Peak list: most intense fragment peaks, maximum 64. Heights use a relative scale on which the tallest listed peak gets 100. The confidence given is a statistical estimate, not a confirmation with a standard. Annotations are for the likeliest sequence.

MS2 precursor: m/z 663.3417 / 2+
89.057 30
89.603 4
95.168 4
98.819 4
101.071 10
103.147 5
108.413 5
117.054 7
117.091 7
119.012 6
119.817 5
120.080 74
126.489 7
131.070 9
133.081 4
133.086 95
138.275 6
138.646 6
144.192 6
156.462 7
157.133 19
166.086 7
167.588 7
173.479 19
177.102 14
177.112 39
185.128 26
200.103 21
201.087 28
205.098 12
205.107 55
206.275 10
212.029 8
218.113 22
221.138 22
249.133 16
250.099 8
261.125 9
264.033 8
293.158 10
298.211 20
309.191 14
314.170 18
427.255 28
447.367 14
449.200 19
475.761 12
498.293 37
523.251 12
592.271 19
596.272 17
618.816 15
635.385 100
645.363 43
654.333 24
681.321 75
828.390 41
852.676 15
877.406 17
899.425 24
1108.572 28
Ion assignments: {"218.113": "y2+", "523.251": "y5+", "681.321": "y7+", "828.390": "y8+", "899.425": "y9+", "185.128": "b2+", "298.211": "b3+", "427.255": "b4+", "498.293": "b5+", "645.363": "b6+", "1108.572": "b11+", "200.103": "y2-H2O+", "201.087": "y2-NH3+", "157.133": "a2+", "654.333": "precursor-H2O++", "314.170": "int LEA", "101.071": "imm Q", "120.080": "imm F"}
ID: ALLEAFGTTGFQA (0.99)
Mods: none | Chemical formula: C61H92N14O19 | Mass error: +1.9 ppm | Intensity explained: 44% | Bonds covered: 7 of 12 | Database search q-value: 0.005 | Precursor neutral mass: 1324.669 Da

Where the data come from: Sample species: Homo sapiens. Recorded for this sample: run type: fraction series; strain: SK-N-MC expressing HLA-A*02:01; material: cells; health: Ewing sarcoma; treatment: untreated; extract: HLA class I peptides (bb7.2 immunoprecipitation); fraction: 1. Digestion enzyme: none used. Data acquired on Orbitrap Fusion.